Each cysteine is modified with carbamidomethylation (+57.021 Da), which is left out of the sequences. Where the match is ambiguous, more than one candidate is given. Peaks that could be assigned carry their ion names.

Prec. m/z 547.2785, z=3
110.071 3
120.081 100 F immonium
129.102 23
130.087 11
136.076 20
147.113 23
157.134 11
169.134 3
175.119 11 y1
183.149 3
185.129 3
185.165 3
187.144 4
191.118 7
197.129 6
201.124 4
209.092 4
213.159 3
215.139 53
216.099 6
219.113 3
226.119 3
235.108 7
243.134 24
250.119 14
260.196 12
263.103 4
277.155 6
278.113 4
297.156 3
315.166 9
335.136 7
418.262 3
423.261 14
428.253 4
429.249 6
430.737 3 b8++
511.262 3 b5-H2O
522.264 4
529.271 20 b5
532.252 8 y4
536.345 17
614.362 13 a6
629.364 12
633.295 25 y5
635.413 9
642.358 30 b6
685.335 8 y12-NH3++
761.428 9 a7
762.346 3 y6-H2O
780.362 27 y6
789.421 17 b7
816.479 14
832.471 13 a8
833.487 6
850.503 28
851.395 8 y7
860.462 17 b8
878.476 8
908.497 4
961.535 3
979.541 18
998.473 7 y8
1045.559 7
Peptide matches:
- RPSSTIFAFTNNER (confidence 99%)
PTMs: none | Intensity explained: 42% | Protein match: Pyruvate kinase (LOC101263236, A0A3Q7HRF8) | Precursor neutral mass: 1638.814 Da | Order not fixed by the main ion series: R1-T5, N11-E13

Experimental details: Organism(s): Solanum lycopersicum. Experimental condition: strain: Micro-Tom; material: stamens from 10 mm floral buds. Protease used: trypsin. Source instrument: Q Exactive.